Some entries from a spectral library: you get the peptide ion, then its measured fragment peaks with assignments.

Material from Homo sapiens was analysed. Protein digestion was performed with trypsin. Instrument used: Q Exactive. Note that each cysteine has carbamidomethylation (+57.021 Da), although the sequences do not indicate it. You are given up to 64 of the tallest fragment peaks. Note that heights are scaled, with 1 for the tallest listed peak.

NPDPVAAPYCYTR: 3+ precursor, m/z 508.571
101.071 -> I=0.17
102.055 -> I=0.36
112.087 -> I=0.10 Imm-R-NH3
115.087 -> I=0.30
120.081 -> I=0.25
126.055 -> I=0.28
129.102 -> I=0.38
130.065 -> I=0.65
133.042 -> I=0.07 Imm-C(cam)
136.076 -> I=0.12 Imm-Y
147.113 -> I=0.12
158.093 -> I=0.10 y1-NH3
159.091 -> I=0.68
167.118 -> I=0.11
169.133 -> I=0.09
170.060 -> I=0.09
175.119 -> I=1.00 y1
187.087 -> I=0.12
195.077 -> I=0.10 b2-NH3
195.112 -> I=0.21
197.129 -> I=0.09
198.123 -> I=0.18
204.134 -> I=0.08
212.102 -> I=0.17 b2
213.086 -> I=0.07
217.082 -> I=0.08
217.133 -> I=0.11
226.118 -> I=0.70
233.128 -> I=0.25
245.128 -> I=0.10
268.165 -> I=0.13 internal-PVA
290.145 -> I=0.21
291.167 -> I=0.16
303.667 -> I=0.18
305.160 -> I=0.08
313.151 -> I=0.24
316.123 -> I=0.09
323.171 -> I=0.18
362.203 -> I=0.23
410.203 -> I=0.14
430.193 -> I=0.12 y6^2
439.229 -> I=0.19 y3
450.697 -> I=0.18
459.208 -> I=0.74
491.188 -> I=0.18
523.246 -> I=0.11 b5
584.267 -> I=0.09
594.289 -> I=0.17 b6
599.259 -> I=0.51 y4
602.281 -> I=0.20
605.267 -> I=0.41
606.332 -> I=0.57
648.298 -> I=0.08 b7-NH3
665.325 -> I=0.20 b7
692.299 -> I=0.85
717.354 -> I=0.08
762.322 -> I=0.37 y5
788.349 -> I=0.18
802.348 -> I=0.08
803.334 -> I=0.17
820.355 -> I=0.37
840.346 -> I=0.08
859.375 -> I=0.33 y6
917.408 -> I=0.72
Match confidence: firm

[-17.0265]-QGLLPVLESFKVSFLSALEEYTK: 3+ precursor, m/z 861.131
120.081 -> I=0.80 Imm-F
129.103 -> I=0.44 y1-H2O
130.087 -> I=0.06 y1-NH3
136.076 -> I=0.21 Imm-Y
147.113 -> I=0.19 y1
169.134 -> I=1.00 internal-PV-CO
187.108 -> I=0.82 internal-VS
197.129 -> I=0.46 internal-PV
207.113 -> I=0.05 internal-SF-CO
233.165 -> I=0.04
235.109 -> I=0.04 internal-SF
243.135 -> I=0.12 internal-LE
248.161 -> I=0.25 y2
254.150 -> I=0.12 a3
259.092 -> I=0.04 internal-EE
272.160 -> I=0.04 internal-LSA
276.172 -> I=0.04 internal-FK
282.145 -> I=0.12 b3
297.160 -> I=0.03
305.748 -> I=0.07
310.213 -> I=0.20 internal-LPV
330.169 -> I=0.05 internal-LES
353.250 -> I=0.04
367.236 -> I=0.37 a4
395.231 -> I=0.26 b4
401.208 -> I=0.04
411.221 -> I=0.25 y3
439.255 -> I=0.27 internal-PVLE
462.265 -> I=0.04
492.281 -> I=0.06 b5
526.286 -> I=0.06 internal-PVLES
540.268 -> I=0.21 y4
563.354 -> I=0.05 a6
575.358 -> I=0.04
591.345 -> I=0.16 b6
593.328 -> I=0.04
655.349 -> I=0.04
669.310 -> I=0.27 y5
704.428 -> I=0.04 b7
782.395 -> I=0.24 y6
791.436 -> I=0.04
801.450 -> I=0.13
853.428 -> I=0.29 y7
875.460 -> I=0.06
900.515 -> I=0.13 b17^2
939.475 -> I=0.04 y16^2
940.465 -> I=0.65 y8
987.536 -> I=0.06
996.024 -> I=0.20 y17^2
1053.557 -> I=0.21 y9
1054.543 -> I=0.04
1085.569 -> I=0.05 y19-NH3^2
1094.084 -> I=0.34 y19^2
1200.602 -> I=0.06 y10
1287.651 -> I=0.23 y11
1294.760 -> I=0.04 b12
1363.759 -> I=0.04 b13-H2O
1364.751 -> I=0.11 b13-NH3
1386.710 -> I=0.12 y12
Match confidence: firm